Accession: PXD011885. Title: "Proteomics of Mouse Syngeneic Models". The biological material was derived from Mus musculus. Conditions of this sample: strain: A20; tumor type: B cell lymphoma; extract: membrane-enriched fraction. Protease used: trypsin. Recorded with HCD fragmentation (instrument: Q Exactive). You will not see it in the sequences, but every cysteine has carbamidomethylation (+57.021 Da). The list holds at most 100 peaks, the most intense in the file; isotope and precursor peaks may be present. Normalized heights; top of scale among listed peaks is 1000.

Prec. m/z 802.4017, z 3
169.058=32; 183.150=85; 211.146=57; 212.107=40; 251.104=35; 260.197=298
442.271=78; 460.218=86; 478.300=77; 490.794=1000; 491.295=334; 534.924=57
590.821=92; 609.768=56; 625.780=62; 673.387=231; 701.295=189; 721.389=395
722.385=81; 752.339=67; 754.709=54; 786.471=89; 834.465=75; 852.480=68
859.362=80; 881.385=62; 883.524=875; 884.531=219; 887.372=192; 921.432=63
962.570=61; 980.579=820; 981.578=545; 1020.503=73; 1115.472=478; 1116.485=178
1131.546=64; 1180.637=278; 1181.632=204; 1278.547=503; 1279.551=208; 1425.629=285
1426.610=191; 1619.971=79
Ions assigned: y2+ +LK 260.20; y6+ 673.39; y7+ +L 786.47; y8+ +P 883.52; y8++ 442.27; y9+ +P 980.58; y9++ 490.79; b6+ 701.30; b7+ +W 887.37; b9+ +LD 1115.47; b10+ +Y 1278.55; b11+ +F 1425.63; y9-H2O+ 962.57; internal PL-CO 183.15; internal PL 211.15; internal PPLAV 478.30; y9++ 13C 491.30; y8+ 13C 884.53; y9+ 13C 981.58; b9+ 13C 1116.49; b10+ 13C 1279.55
Peptide matches:
#1 FSEAEHWLDYFPPLAVQDLK | highly likely, 90%
PTMs: none
Elemental formula: C115H161N25O32
Monoisotopic mass: 2404.1739 Da
Mass error: +3.9 ppm
Matched intensity: 75%
Taxon: Mus musculus
Observed mass: 2404.183 Da